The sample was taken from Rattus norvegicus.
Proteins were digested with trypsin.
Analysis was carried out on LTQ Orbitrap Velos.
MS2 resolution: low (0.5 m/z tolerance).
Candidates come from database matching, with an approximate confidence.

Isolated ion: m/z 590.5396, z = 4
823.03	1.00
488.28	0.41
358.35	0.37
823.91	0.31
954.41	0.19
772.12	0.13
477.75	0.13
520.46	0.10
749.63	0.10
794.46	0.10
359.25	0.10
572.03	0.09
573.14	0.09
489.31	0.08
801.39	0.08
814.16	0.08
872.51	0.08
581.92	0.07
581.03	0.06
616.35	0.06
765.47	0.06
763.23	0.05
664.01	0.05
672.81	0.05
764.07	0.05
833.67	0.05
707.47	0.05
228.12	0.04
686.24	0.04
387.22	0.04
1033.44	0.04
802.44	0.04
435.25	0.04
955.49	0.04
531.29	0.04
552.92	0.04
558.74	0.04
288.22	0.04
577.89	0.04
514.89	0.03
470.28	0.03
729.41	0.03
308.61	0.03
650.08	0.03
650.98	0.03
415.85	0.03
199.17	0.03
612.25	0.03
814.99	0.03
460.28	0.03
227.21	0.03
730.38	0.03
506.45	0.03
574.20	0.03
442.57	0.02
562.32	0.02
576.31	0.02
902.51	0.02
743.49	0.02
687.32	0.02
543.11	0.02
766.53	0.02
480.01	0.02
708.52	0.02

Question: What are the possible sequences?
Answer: LGLMRDDTMHETEDVKEAIR, probability 0.99

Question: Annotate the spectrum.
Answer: 823.03 b14++ | 488.28 y4 | 358.35 y6++ | 520.46 y13+++ | 749.63 y19+++ | 489.31 y4 13C | 801.39 b7 | 872.51 b15++ | 616.35 y5 | 765.47 b13++ | 664.01 y11++ | 686.24 b6 | 1033.44 b9 | 802.44 b7 13C | 288.22 y2 | 470.28 y4-H2O | 902.51 b8 | 687.32 b6 13C